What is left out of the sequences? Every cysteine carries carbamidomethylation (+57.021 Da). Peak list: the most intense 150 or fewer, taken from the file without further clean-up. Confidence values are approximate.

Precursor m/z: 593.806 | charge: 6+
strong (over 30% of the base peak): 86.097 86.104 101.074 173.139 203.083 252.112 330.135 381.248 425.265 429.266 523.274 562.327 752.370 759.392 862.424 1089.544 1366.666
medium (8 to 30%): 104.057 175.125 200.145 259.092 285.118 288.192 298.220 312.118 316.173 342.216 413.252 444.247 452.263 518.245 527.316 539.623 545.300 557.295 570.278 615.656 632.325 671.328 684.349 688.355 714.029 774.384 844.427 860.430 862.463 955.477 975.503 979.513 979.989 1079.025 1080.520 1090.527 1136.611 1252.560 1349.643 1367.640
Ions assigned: [(425.265, "y3 +HLR"), (562.327, "y4 +H"), (862.424, "y7 +GEN"), (975.503, "y8 +L"), (1089.544, "y9 +N"), (1366.666, "y11 +NY"), (752.370, "y12++ +H"), (615.656, "y15+++ +IDL"), (979.513, "y16++ +L"), (203.083, "b2 +MA"), (316.173, "b3 +L"), (688.355, "b6 +LQM"), (759.392, "b7 +A"), (860.430, "b8 +T"), (545.300, "y4-NH3"), (844.427, "y7-H2O"), (1349.643, "y11-NH3"), (671.328, "b6-NH3"), (86.097, "Imm-L/I")]
Peptide matches: {"MALLQMATVEEAIQALIDLHNYNLGENHHLR": "high, 90%"}
Theoretical neutral mass: 3556.7919 Da | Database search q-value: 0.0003 | Source protein: Polypyrimidine tract-binding protein 2 (PTBP2, Q9UKA9) | Protein's organism: Homo sapiens

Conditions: Taxonomy: Homo sapiens. Sample details: material: induced pluripotent stem cells; strain: 32R1-P32. Digested with trypsin. Spectrometer: TripleTOF 5600.